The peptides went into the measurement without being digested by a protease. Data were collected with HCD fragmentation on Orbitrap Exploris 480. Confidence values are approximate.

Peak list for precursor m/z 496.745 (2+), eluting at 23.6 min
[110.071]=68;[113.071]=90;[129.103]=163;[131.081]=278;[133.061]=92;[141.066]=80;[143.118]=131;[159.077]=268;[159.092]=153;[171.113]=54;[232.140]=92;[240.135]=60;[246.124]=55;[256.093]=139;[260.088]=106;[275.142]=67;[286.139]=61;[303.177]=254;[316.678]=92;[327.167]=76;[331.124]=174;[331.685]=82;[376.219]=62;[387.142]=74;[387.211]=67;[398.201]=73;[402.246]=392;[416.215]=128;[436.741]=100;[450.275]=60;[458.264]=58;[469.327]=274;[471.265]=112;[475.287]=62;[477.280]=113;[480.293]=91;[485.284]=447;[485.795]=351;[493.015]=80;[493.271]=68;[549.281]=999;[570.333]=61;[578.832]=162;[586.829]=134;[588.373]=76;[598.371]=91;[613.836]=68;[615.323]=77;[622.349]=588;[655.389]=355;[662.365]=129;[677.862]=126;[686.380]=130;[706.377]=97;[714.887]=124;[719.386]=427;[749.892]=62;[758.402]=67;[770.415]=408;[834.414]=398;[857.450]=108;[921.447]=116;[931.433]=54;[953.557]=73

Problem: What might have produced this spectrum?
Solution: ASDGIM[+15.9949]VARG (0.99)

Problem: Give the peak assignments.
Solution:
232.140	y2
303.177	y3
402.246	y4
549.281	y5
275.142	y5^2+
662.365	y6
331.685	y6^2+
719.386	y7
834.414	y8
921.447	y9
159.077	b2
331.124	b4
485.284	y5-CH4SO
598.371	y6-CH4SO
655.389	y7-CH4SO
770.415	y8-CH4SO
857.450	y9-CH4SO
141.066	b2-H2O
256.093	b3-H2O
131.081	a2
260.088	internal SDG
286.139	internal DGI

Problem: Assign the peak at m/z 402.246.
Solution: The m/z 402.246 peak is y4, meaning the last 4 residues (VARG), charge 1+.

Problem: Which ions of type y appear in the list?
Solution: y2, y3, y4, y5, y6, y7, y8 and y9.

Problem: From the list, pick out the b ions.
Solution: b2 and b4.

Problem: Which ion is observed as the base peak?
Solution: The ion y5 accounts for m/z 549.281: the last 5 residues (MVARG), charge 1+.